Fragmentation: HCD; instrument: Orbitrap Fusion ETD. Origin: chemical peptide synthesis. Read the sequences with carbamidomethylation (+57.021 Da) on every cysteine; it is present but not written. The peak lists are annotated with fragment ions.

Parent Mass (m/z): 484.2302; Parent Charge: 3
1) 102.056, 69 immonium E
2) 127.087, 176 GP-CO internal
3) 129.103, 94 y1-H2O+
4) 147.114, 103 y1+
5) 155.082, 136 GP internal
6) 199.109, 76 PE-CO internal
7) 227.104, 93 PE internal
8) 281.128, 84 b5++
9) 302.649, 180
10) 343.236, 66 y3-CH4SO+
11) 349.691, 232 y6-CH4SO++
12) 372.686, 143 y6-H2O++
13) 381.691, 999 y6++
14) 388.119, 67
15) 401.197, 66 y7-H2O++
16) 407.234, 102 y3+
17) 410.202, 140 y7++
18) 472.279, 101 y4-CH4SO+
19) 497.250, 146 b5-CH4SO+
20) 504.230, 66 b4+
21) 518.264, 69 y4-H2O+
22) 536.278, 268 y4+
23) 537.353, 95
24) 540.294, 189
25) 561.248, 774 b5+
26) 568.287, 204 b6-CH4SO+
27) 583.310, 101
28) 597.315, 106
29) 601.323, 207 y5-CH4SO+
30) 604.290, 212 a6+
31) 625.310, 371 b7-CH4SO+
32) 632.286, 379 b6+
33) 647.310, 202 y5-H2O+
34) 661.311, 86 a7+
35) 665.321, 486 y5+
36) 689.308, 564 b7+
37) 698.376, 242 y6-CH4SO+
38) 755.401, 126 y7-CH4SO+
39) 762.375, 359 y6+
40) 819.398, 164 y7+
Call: M(+15.99)REAGAGPEEM(+15.99)LK
P(correct): 99%
Molecular formula: C58H99N17O22S2 | Theoretical neutral mass: 1449.6592 Da | Precursor mass error: +6.6 ppm | Matched intensity: 91% | Cleavages seen: 8 of 12 | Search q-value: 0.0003 | Neutral mass: 1449.669 Da